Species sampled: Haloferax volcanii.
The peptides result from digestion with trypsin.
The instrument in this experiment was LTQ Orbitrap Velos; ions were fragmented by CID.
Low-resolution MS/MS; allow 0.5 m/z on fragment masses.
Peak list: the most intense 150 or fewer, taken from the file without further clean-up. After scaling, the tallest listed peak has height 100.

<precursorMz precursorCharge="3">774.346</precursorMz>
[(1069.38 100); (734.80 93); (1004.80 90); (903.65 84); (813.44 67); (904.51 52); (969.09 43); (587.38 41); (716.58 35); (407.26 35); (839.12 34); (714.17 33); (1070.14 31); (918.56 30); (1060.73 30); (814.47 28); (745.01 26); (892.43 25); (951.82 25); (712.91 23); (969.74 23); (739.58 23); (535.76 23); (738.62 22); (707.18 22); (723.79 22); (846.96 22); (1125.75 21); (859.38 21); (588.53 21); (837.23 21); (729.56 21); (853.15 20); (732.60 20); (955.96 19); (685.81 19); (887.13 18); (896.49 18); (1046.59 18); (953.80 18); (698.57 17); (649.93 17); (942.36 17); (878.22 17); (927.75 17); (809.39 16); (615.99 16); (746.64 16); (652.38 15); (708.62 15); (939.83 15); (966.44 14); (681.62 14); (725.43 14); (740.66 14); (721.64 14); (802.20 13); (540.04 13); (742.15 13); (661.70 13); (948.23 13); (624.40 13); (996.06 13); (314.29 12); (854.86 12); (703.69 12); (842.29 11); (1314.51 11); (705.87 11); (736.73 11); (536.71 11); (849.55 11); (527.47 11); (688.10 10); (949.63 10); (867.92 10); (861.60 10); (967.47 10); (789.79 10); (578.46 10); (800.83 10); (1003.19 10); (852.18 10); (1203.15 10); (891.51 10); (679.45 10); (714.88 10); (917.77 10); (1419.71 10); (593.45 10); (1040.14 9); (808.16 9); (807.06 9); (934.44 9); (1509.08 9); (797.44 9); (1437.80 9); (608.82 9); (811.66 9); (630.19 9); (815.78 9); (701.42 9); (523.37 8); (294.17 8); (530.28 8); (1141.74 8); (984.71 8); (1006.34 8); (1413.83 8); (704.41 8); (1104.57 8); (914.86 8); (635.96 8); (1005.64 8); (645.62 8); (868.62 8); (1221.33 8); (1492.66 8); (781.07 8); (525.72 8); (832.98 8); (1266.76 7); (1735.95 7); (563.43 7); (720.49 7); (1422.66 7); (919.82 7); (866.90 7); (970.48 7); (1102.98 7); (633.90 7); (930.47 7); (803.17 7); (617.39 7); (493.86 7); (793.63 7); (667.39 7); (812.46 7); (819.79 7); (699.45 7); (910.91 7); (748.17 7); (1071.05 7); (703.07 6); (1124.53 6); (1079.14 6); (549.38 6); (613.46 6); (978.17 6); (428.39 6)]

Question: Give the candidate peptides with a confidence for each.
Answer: {"ALEAMNDYDLDKEPEPAEDR": 0.99}

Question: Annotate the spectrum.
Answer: y5 587.38, y6 716.58, y7 813.44, y7^2 407.26, y8 942.36, y10^2 593.45, y11^2 649.93, y12 1413.83, y15^2 903.65, y16^2 969.09, y17^2 1004.80, y18^2 1069.38, y19^2 1125.75, b3 314.29, b15^2 867.92, b6-NH3 613.46, b11-H2O^2 617.39, y5+i 588.53, y7+i 814.47

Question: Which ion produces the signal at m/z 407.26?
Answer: The ion observed at m/z 407.26 is y7^2. It represents the last 7 residues (PEPAEDR), charge 2+.

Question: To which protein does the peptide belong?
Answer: tRNA carboxymethyluridine synthase (JK351_16250, A0A8T5D2H9), residues 180 to 199 (other genes whose proteins hold it: 3).

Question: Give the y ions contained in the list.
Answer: y5, y6, y7, y8, y10, y11, y12, y15, y16, y17, y18 and y19.